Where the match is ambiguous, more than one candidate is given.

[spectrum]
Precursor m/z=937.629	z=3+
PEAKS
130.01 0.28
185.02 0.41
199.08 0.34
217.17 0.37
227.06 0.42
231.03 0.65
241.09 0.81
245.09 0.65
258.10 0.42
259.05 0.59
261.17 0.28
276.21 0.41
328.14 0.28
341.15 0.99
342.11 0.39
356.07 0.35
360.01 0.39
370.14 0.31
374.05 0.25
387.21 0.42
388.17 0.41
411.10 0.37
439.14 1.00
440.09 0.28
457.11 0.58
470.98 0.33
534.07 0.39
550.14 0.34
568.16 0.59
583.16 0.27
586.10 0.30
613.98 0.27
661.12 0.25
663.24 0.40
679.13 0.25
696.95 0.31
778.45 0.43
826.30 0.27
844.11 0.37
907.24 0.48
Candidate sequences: no peptide assigned

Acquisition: The specimen is from Mus musculus. Spectrometer: Orbitrap Fusion Lumos. Fragment masses are of low resolution, good to about 0.5 m/z.